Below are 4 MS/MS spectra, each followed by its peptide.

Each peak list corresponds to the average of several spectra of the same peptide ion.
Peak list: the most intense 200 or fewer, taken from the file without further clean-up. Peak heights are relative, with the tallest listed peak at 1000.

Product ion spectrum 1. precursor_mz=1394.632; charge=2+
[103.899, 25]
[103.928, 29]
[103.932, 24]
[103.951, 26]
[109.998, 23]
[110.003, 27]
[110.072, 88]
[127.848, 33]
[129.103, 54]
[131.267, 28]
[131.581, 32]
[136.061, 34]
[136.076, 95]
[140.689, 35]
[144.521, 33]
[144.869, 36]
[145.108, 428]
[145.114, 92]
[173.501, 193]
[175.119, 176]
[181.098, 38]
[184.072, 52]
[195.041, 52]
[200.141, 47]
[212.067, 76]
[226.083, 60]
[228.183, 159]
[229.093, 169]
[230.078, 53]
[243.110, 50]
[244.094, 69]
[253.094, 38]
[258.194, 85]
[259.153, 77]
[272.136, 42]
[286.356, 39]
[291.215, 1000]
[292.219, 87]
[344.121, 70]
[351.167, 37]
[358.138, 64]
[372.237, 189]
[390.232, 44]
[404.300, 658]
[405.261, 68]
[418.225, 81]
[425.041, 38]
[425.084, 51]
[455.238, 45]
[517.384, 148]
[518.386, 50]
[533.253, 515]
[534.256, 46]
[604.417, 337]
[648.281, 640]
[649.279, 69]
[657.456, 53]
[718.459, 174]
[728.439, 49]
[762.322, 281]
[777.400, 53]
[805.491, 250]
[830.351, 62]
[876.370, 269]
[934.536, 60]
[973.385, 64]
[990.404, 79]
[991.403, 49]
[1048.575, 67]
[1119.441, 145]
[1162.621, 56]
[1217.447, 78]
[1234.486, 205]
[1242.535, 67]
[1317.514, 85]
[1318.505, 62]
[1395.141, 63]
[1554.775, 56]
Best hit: [+144.1021]-IC[+57.0215]DDNNNEDTYQNNESNSIIK[+144.1021] - very strong
Modified residues: an iTRAQ 4-plex tag on the N-terminus, carbamidomethylation on C2 and an iTRAQ 4-plex tag on K21
Peak labels: y1 = 291.22, y2 = 404.30, y3 = 517.38, y4 = 604.42, y5 = 718.46, y6 = 805.49, y7 = 934.54, y8 = 1048.58, y9 = 1162.62, b1 = 258.19, b2 = 418.23, b3 = 533.25, b4 = 648.28, b5 = 762.32, b6 = 876.37, b7 = 990.40, b9 = 1234.49, b7-NH3 = 973.39, b9-NH3 = 1217.45, b10-H2O = 1317.51, a2 = 390.23, internal NE-H2O = 226.08, internal NN = 229.09, internal DN = 230.08, internal QN = 243.11, internal NE = 244.09, internal DNN = 344.12, internal NNE = 358.14, imm Y = 136.08, tag ion = 145.11, y1 13C = 292.22, y3 13C = 518.39, b3 13C = 534.26, b4 13C = 649.28, b7 13C = 991.40, b10-H2O 13C = 1318.51

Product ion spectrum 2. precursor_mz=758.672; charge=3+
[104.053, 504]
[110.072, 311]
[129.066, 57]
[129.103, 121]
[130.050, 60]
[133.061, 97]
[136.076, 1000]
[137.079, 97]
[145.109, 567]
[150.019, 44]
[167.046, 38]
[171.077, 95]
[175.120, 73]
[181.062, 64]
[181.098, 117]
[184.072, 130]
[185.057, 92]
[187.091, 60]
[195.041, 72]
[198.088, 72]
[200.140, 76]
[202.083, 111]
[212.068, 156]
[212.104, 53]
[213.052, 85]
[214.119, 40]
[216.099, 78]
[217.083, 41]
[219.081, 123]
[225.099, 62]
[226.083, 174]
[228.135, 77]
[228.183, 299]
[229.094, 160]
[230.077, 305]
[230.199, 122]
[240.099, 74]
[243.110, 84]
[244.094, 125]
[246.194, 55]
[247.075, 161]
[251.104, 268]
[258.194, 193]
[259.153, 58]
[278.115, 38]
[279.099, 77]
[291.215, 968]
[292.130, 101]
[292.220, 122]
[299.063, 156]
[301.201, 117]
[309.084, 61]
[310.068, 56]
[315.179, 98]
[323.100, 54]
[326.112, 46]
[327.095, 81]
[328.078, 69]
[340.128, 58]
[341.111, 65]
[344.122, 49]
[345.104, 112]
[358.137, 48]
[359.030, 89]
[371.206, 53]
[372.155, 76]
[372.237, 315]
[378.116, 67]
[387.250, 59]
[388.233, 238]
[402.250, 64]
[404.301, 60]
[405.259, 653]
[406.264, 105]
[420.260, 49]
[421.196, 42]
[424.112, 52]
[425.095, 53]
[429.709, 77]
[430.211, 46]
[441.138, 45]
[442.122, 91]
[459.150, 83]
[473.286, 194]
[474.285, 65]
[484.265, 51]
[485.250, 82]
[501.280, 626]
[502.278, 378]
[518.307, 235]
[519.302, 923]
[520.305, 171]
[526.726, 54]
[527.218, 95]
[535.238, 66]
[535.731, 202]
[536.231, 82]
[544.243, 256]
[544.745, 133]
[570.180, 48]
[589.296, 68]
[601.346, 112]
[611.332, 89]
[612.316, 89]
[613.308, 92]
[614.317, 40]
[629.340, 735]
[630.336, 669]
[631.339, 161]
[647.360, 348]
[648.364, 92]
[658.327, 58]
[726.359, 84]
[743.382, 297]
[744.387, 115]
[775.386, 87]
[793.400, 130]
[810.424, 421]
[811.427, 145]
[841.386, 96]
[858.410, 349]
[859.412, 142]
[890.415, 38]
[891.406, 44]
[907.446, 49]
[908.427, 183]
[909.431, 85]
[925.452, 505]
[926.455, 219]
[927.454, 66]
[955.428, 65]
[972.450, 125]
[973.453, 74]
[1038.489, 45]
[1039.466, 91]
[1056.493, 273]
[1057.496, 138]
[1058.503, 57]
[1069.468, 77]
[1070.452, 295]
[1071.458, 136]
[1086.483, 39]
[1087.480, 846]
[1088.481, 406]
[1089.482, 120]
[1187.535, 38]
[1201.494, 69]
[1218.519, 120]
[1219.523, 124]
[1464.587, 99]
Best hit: [+144.1021]-LNEQNDNDMMDYQNNK[+144.1021] - very strong
Modified residues: an iTRAQ 4-plex tag on the N-terminus and an iTRAQ 4-plex tag on K16
Peak labels: y1 = 291.22, y2 = 405.26, y3 = 519.30, y4 = 647.36, y5 = 810.42, y6 = 925.45, y7 = 1056.49, y8 = 1187.54, b1 = 258.19, b2 = 372.24, b3 = 501.28, b4 = 629.34, b5 = 743.38, b6 = 858.41, b7 = 972.45, b8 = 1087.48, b9 = 1218.52, b11 = 1464.59, y2-H2O = 387.25, y2-NH3 = 388.23, y4-NH3 = 630.34, y5-NH3 = 793.40, y6-H2O = 907.45, y6-NH3 = 908.43, y7-H2O = 1038.49, y7-NH3 = 1039.47, b4-H2O = 611.33, b4-NH3 = 612.32, b5-NH3 = 726.36, b6-NH3 = 841.39, b7-NH3 = 955.43, b8-H2O = 1069.47, b8-NH3 = 1070.45, b9-NH3 = 1201.49, a1 = 230.20, a3 = 473.29, a4 = 601.35, internal ND-CO = 202.08, internal NE-CO = 216.10, internal DM-CO = 219.08, internal NE-H2O = 226.08, internal NN = 229.09, internal ND = 230.08, internal QN = 243.11, internal NE = 244.09, internal DM = 247.08, internal DY-CO = 251.10, internal DY = 279.10, internal YQ = 292.13, internal NDN = 344.12, internal DND = 345.10, internal QND = 358.14, internal NEQ = 372.16, internal DMM = 378.12, internal NDND = 459.15, imm M = 104.05, imm Y = 136.08, tag ion = 145.11, imm Y 13C = 137.08, y1 13C = 292.22, y2 13C = 406.26, a3 13C = 474.29, b3 13C = 502.28, y3 13C = 520.31, y4-NH3 13C = 631.34, y4 13C = 648.36, b5 13C = 744.39, y5 13C = 811.43, b6 13C = 859.41, y6-NH3 13C = 909.43, y6 13C = 926.46, y6 13C2 = 927.45, b7 13C = 973.45, y7 13C = 1057.50, y7 13C2 = 1058.50, b8-NH3 13C = 1071.46, b8 13C = 1088.48, b8 13C2 = 1089.48, b9 13C = 1219.52

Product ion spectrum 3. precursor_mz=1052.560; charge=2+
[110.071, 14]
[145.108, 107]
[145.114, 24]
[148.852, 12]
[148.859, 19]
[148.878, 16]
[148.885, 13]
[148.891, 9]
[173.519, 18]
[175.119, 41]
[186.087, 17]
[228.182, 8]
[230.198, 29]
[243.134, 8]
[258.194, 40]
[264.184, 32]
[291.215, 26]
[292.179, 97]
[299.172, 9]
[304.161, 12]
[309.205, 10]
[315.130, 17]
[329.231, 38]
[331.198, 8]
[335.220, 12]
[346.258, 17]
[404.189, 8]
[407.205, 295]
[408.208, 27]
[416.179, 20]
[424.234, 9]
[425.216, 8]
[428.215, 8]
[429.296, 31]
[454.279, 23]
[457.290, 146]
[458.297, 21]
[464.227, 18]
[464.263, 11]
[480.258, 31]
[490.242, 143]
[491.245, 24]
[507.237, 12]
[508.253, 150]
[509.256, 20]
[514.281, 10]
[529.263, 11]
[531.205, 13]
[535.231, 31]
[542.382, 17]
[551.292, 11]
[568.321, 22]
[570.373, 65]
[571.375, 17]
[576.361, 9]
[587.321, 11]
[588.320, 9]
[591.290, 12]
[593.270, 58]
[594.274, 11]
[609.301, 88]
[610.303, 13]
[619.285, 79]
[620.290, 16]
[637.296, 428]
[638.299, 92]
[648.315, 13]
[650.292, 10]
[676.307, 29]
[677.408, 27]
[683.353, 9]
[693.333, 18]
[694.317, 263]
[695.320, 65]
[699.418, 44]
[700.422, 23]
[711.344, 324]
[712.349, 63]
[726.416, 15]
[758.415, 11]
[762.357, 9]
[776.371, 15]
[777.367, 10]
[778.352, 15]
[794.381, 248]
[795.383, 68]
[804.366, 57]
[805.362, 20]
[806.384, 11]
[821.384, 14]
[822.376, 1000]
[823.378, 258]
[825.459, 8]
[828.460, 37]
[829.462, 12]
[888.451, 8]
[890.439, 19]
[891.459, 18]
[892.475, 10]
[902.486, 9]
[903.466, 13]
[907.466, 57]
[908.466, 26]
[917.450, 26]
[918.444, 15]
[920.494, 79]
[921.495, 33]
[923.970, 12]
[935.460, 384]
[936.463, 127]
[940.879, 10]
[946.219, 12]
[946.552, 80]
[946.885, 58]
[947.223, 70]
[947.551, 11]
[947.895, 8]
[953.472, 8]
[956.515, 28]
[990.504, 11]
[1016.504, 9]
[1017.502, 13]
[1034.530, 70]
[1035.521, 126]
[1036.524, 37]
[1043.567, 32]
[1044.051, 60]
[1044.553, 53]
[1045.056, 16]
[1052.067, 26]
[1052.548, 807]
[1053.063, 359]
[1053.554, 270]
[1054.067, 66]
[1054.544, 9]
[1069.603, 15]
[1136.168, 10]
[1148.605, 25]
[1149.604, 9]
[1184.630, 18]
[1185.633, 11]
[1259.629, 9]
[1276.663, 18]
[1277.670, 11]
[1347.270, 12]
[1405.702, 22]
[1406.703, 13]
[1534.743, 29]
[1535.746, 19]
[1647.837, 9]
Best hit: [+144.1021]-IAQLEEQLDNETK[+144.1021]ER - very strong
Modified residues: an iTRAQ 4-plex tag on the N-terminus and an iTRAQ 4-plex tag on K13
Peak labels: y1 = 175.12, y2 = 304.16, y3 = 576.36, y4 = 677.41, y6 = 920.49, y7 = 1035.52, y8 = 1148.61, y9 = 1276.66, y10 = 1405.70, y11 = 1534.74, y12 = 1647.84, y13^2 = 888.45, y14^2 = 923.97, b1 = 258.19, b2 = 329.23, b3 = 457.29, b4 = 570.37, b5 = 699.42, b6 = 828.46, b7 = 956.52, b8 = 1069.60, b9 = 1184.63, y6-H2O = 902.49, y6-NH3 = 903.47, y7-H2O = 1017.50, y9-NH3 = 1259.63, b13-NH3^2 = 892.48, a1 = 230.20, a3 = 429.30, a4 = 542.38, p-NH3^2 = 1044.05, p^2 = 1052.55, tag ion = 145.11, b3 13C = 458.30, b4 13C = 571.38, b5 13C = 700.42, b6 13C = 829.46, y6 13C = 921.50, y7 13C = 1036.52, p-NH3^2 13C = 1044.55, p-NH3^2 13C2 = 1045.06, p^2 13C = 1053.06, p^2 13C2 = 1053.55, p^2 13C3 = 1054.07, y8 13C = 1149.60, b9 13C = 1185.63, y9 13C = 1277.67, y10 13C = 1406.70, y11 13C = 1535.75

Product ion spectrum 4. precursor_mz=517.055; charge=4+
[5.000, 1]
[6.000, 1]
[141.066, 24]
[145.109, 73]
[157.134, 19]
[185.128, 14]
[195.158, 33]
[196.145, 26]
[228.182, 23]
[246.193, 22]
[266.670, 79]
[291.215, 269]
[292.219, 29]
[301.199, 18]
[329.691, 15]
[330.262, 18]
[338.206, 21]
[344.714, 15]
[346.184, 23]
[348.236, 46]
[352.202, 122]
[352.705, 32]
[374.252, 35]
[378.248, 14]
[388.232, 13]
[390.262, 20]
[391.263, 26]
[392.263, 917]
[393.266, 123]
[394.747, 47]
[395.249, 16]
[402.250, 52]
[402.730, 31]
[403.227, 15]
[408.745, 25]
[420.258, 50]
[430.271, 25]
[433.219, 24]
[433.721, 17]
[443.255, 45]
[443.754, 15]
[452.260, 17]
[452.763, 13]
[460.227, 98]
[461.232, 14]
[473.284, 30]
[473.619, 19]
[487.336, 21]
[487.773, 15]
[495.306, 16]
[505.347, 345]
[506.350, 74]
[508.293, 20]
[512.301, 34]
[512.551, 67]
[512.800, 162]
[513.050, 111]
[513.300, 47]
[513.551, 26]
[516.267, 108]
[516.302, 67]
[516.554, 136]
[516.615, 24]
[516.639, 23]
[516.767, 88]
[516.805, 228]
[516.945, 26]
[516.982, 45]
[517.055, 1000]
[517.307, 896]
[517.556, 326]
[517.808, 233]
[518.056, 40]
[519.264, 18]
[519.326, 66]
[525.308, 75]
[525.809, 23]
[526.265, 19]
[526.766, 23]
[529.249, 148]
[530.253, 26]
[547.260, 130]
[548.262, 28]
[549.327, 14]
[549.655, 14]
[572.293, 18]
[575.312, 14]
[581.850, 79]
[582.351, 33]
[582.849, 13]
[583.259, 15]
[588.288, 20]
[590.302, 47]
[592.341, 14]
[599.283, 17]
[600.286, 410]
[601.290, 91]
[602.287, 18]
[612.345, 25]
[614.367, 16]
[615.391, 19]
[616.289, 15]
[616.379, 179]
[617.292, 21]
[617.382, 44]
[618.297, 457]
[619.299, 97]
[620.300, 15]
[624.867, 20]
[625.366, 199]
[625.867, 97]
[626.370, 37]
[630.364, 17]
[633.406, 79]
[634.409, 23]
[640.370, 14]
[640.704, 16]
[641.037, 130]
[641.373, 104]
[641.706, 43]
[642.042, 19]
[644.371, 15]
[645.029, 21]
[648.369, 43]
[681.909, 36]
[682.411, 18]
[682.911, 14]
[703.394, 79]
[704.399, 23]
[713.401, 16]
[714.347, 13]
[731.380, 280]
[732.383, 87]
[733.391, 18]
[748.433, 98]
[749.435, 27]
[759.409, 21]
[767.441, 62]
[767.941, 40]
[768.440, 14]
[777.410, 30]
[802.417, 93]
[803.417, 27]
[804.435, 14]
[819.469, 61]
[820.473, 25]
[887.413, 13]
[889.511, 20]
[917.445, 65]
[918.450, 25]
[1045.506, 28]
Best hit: [+144.1021]-K[+144.1021]DGNLSIK[+144.1021]EEVEK[+144.1021] - very strong
Modified residues: an iTRAQ 4-plex tag on the N-terminus, an iTRAQ 4-plex tag on K1, an iTRAQ 4-plex tag on K8 and an iTRAQ 4-plex tag on K13 | From protein: Multidrug resistance protein 1 (PF3D7_0523000, Q7K6A5) | Location: 9-21
Peak labels: y1 = 291.22, y2 = 420.26, y3 = 519.33, y4 = 648.37, y5 = 777.41, y6^2 = 525.31, y7^2 = 581.85, y7^3 = 388.23, y8^2 = 625.37, y9^2 = 681.91, y11^2 = 767.44, b2^2 = 266.67, b4 = 703.39, b4^2 = 352.20, b5^2 = 408.75, b6^2 = 452.26, b8^3 = 430.27, b9^3 = 473.28, b12^3 = 592.34, y2-H2O = 402.25, y4-H2O = 630.36, b6-H2O^2 = 443.26, p-H2O^4 = 512.55, p-NH3^4 = 512.80, p^4 = 517.06, internal IK[+144.1021]EE = 644.37, tag ion = 145.11, y1 13C = 292.22, b4^2 13C = 352.71, b6-H2O^2 13C = 443.75, b6^2 13C = 452.76, b9^3 13C = 473.62, p-NH3^4 13C = 513.05, p-NH3^4 13C2 = 513.30, p-NH3^4 13C3 = 513.55, p^4 13C = 517.31, p^4 13C2 = 517.56, p^4 13C3 = 517.81, y6^2 13C = 525.81, y7^2 13C = 582.35, y7^2 13C2 = 582.85, y8^2 13C = 625.87, y8^2 13C2 = 626.37, y9^2 13C = 682.41, y9^2 13C2 = 682.91, b4 13C = 704.40, y11^2 13C = 767.94, y11^2 13C2 = 768.44

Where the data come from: Biological source: Plasmodium falciparum. Fragmentation = HCD.